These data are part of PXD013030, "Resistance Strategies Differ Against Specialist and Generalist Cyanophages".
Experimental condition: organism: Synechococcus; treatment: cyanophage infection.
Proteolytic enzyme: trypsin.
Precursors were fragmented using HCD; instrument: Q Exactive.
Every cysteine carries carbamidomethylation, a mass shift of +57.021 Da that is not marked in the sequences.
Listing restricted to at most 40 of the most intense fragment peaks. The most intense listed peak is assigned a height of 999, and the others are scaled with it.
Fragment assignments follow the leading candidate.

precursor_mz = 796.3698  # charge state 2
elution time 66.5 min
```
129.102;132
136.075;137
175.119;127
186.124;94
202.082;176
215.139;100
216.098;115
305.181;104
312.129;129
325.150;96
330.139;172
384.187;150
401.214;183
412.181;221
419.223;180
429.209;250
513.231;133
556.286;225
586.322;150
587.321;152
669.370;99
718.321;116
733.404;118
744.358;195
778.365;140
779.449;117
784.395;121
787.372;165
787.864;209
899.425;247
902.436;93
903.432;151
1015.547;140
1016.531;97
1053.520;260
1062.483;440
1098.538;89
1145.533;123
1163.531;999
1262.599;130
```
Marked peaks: 129.102 (y1-H2O), 136.075 (Y immonium), 186.124 (y2-H2O), 202.082 (internal SN), 216.098 (b3), 305.181 (y3), 312.129 (b4-H2O), 330.139 (b4), 384.187 (y7-NH3^2+), 401.214 (y4-H2O), 412.181 (b5-NH3), 419.223 (y4), 429.209 (b5), 513.231 (b6-NH3), 556.286 (y5), 669.370 (y6), 784.395 (y7), 787.372 (prec-H2O^2+), 787.864 (prec-NH3^2+), 899.425 (y8), 1062.483 (y9), 1163.531 (y10), 1262.599 (y11)
ID: GASNVTYDDIHNTGK
Match probability: 99%
PTMs: none | Precursor mass error: -1.5 ppm | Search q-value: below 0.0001 | Order not fixed by the main ion series: G1-S3, T13-K15